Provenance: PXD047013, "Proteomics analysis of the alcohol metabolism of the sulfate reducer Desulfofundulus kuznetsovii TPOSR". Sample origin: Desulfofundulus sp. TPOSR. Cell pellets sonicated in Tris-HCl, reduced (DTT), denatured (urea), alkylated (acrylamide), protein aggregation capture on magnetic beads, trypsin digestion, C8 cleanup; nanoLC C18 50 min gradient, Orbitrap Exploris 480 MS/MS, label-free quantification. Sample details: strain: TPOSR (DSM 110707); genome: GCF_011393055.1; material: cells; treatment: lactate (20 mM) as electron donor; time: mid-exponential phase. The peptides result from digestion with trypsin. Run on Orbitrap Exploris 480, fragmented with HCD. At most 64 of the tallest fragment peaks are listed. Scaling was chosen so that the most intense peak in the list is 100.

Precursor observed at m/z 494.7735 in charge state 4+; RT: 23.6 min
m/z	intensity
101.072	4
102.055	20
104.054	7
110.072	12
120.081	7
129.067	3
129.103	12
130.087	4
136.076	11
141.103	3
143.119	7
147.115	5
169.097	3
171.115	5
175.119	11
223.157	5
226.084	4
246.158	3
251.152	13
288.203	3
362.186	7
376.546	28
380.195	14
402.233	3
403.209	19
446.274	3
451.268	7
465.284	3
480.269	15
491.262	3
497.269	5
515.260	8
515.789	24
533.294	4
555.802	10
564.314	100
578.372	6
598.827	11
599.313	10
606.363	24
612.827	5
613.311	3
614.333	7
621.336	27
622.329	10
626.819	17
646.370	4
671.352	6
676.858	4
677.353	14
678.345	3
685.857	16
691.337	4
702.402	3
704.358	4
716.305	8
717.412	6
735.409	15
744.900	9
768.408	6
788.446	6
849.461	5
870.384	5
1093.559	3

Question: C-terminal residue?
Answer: Arginine [R].

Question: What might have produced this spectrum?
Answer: HLELIENPAVREETVAR
Confidence: 0.99

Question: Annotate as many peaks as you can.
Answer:
175.12	y1
246.16	y2
446.27	y4
704.36	y6
480.27	y8^2+
515.79	y9^2+
564.31	y10^2+
376.55	y10^3+
621.34	y11^2+
685.86	y12^2+
251.15	b2
380.20	b3
606.36	b5
735.41	b6
849.46	b7
555.80	y10-NH3^2+
612.83	y11-NH3^2+
676.86	y12-H2O^2+
677.35	y12-NH3^2+
362.19	b3-H2O
223.16	a2
578.37	a5
141.10	internal-PA-CO
143.12	internal-AV-CO
169.10	internal-PA
171.12	internal-AV
102.06	immonium E
110.07	immonium H

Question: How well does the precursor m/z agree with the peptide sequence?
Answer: Expected m/z 494.7694; deviation +8.2 ppm.

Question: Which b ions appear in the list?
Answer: b2, b3, b5, b6 and b7.

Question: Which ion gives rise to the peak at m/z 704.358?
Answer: The ion y6 accounts for m/z 704.358: the last 6 residues (EETVAR), charge 1+.